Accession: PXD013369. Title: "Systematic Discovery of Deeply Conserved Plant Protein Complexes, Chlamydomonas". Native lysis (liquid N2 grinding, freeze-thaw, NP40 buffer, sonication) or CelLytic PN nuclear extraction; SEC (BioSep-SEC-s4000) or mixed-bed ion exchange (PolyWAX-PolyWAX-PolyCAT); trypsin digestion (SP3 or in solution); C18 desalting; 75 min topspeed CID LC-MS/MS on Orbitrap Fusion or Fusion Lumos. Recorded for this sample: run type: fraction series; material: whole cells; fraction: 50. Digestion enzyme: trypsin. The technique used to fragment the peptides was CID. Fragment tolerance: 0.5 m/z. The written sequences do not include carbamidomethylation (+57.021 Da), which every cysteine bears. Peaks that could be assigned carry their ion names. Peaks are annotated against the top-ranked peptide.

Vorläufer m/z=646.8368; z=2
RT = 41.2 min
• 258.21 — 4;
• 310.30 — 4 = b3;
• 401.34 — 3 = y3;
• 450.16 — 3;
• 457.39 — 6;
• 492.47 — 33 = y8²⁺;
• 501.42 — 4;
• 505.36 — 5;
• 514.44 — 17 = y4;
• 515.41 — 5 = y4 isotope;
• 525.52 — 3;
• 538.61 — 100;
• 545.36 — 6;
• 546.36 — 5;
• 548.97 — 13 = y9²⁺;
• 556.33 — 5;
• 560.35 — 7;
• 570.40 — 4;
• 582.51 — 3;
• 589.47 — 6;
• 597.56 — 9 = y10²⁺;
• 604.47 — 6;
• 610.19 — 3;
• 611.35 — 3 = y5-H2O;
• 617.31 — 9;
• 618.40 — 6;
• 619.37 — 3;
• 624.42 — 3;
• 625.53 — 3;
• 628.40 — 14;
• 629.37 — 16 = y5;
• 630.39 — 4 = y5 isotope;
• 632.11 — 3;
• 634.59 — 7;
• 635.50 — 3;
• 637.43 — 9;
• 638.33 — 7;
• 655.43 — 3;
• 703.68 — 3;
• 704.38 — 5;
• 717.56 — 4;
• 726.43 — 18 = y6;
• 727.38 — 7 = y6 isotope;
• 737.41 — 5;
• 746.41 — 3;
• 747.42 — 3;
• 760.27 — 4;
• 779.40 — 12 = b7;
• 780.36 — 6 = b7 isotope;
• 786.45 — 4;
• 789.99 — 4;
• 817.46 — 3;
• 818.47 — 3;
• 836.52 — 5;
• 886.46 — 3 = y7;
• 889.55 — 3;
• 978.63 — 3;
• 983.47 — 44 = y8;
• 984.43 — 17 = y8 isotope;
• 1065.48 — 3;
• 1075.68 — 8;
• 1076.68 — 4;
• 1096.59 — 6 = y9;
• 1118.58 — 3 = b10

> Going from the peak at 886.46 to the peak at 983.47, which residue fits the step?
Subtraction gives 97.01, which matches the residue mass of proline (P) (97.05).

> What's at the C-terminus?
Arginine, written R.

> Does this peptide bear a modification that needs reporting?
No modifications to list.

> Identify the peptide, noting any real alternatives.
VPLPCPDLPER (confidence 0.99)

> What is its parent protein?
Ubiquitin carboxyl-terminal hydrolase (CHLRE_02g080350v5, A0A2K3E0J5), residues 130 to 140.

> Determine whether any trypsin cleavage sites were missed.
The peptide contains none.